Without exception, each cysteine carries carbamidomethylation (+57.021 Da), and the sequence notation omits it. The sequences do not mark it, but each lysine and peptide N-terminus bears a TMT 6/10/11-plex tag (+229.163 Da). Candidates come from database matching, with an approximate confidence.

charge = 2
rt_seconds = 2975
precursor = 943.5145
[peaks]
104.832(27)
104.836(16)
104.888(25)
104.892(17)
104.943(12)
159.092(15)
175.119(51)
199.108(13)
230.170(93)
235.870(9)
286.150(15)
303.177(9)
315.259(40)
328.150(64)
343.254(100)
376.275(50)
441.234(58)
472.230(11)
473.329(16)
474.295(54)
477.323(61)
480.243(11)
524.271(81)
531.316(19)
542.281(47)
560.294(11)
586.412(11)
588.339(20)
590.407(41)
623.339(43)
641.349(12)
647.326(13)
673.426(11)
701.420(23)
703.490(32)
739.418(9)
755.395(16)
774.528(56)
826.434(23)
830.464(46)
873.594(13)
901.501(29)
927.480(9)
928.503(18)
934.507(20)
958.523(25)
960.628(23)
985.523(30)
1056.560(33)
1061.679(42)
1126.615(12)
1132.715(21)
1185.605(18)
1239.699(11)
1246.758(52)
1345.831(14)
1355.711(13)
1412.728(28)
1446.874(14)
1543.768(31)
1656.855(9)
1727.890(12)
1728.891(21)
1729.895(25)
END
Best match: LMGGLEAGPALSAWQR (secure)
Modified residues: only the fixed ones
Share of listed intensity explained: 47%
Backbone bonds with an ion: 13 of 15
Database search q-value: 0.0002
Precursor neutral mass: 1885.014 Da
Peak assignments: 343.254 is b1, 230.170 is intact tag, 474.295 is b2, 175.119 is y1, 542.281 is y4-18, 830.464 is b6, 315.259 is a1, 1056.560 is y10, 1543.768 is y15, 985.523 is y9, 901.501 is b7, 1412.728 is y14, 958.523 is b8, 701.420 is b5, 588.339 is b4, 934.507 is p-18(2+), 531.316 is b3, 1185.605 is y11, 928.503 is y8, 159.092 is Imm-W, 286.150 is y2-17, 1355.711 is y13, 647.326 is y5, 1126.615 is b10, 472.230 is y3-17, 1239.699 is b11, 673.426 is a5, 560.294 is y4, 303.177 is y2

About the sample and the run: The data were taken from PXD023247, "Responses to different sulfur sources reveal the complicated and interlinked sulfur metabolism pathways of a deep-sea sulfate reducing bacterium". The sample originates from Oceanidesulfovibrio marinus. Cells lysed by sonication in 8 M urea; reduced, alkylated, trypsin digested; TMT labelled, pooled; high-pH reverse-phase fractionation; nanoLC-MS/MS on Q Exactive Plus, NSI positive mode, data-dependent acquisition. Experimental condition: run type: fraction series; strain: CS1; material: cells. Protease for the digest: trypsin. Spectra were recorded on Q Exactive Plus using HCD fragmentation.